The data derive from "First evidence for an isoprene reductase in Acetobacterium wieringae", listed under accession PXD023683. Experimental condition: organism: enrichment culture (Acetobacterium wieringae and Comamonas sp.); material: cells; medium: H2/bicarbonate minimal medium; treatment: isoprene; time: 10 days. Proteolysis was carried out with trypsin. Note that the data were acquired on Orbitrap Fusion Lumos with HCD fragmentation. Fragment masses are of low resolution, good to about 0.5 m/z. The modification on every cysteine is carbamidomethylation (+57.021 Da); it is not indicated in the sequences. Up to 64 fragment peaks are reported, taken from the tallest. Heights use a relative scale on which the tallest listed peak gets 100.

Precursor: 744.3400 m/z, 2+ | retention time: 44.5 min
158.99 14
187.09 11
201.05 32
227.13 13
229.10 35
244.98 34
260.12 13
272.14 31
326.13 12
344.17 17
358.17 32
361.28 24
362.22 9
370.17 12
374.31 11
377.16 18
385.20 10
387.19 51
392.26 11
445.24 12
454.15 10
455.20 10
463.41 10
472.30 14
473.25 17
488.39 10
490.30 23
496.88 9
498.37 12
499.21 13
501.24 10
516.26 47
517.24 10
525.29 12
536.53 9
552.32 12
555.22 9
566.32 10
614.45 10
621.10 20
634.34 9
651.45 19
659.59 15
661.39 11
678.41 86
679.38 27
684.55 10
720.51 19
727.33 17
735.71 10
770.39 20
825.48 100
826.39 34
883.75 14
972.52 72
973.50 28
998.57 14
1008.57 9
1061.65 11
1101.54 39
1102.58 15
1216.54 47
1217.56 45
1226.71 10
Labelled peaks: 825.48 -> y7 | 678.41 -> y6 | 972.52 -> y8 | 387.19 -> b3 | 1216.54 -> y10 | 516.26 -> b4 | 1217.56 -> y10 iso1 | 1101.54 -> y9 | 826.39 -> y7 iso1 | 272.14 -> b2 | 973.50 -> y8 iso1 | 679.38 -> y6 iso1 | 361.28 -> y3 | 490.30 -> y4 | 473.25 -> y4-NH3 | 1102.58 -> y9 iso1 | 472.30 -> y4-H2O | 998.57 -> b8 | 158.99 -> b1 | 260.12 -> y2 | 661.39 -> y6-NH3 | 517.24 -> b4 iso1
Candidate: (carb)-DIDEFFGMETLK (90%)
Formula: C66H98N14O23S
Precursor mass error: +0.3 ppm
Matched intensity: 56%
Bonds covered: 9 of 11
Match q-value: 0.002
Measured neutral mass: 1486.665 Da